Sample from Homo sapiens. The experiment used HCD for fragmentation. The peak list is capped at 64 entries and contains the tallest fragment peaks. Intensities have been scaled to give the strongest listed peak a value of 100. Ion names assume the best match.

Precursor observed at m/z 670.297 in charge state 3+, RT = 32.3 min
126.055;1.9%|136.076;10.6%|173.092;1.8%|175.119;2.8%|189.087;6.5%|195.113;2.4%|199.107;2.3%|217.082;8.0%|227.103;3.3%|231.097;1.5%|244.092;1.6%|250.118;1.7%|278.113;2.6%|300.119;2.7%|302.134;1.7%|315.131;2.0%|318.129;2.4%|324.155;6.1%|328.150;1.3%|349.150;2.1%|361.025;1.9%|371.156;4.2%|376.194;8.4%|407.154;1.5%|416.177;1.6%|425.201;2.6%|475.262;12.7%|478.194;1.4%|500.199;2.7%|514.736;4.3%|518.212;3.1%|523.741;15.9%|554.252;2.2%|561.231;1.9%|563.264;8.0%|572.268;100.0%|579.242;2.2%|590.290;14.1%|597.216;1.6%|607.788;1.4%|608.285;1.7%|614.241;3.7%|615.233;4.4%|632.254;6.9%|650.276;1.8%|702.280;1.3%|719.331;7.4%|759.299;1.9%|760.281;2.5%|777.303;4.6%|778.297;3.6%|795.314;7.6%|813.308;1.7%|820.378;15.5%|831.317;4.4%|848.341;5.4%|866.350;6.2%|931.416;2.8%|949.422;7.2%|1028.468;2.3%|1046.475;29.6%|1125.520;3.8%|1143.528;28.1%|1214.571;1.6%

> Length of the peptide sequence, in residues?
The peptide is 18 residues long.

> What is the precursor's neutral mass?
First m/z − 1.00728, then × 3: 2007.869 Da.

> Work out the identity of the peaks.
imm. Y (136.076) | int(TA) (173.092) | y1 (175.119) | a2 (189.087) | int(PP) (195.113) | int(PE-CO) (199.107) | b2 (217.082) | int(PE) (227.103) | int(ET) (231.097) | int(EN) (244.092) | int(NY-CO) (250.118) | int(NY) (278.113) | b3-H2O (300.119) | int(ETA) (302.134) | int(AEN) (315.131) | b3 (318.129) | int(PPE) (324.155) | int(PET) (328.150) | int(NYA) (349.150) | b4-H2O (371.156) | y3 (376.194) | int(ENY) (407.154) | int(TAEN) (416.177) | int(PPET) (425.201) | y4 (475.262) | int(AENY) (478.194) | b5-H2O (500.199) | y9-H2O^2 (514.736) | b5 (518.212) | y9^2 (523.741) | y10-H2O^2 (563.264) | y10^2 (572.268) | y5 (590.290) | y11^2 (607.788) | y11^2+i (608.285) | b6-H2O (614.241) | b6 (632.254) | y6 (719.331) | b7-H2O (777.303) | b7-NH3 (778.297) | b7 (795.314) | y7 (820.378) | b8-H2O (848.341) | b8 (866.350) | y8-H2O (931.416) | y8 (949.422) | y9-H2O (1028.468) | y9 (1046.475) | y10-H2O (1125.520) | y10 (1143.528) | y11 (1214.571)

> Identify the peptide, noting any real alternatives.
SETAENYAPPETEDVSNR
Conf.: secure, 99%
Also possible: -

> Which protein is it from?
Sperm acrosome membrane-associated protein 1 (SPACA1, Q9HBV2), residues 56 to 73.

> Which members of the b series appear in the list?
b2, b3, b5, b6, b7 and b8.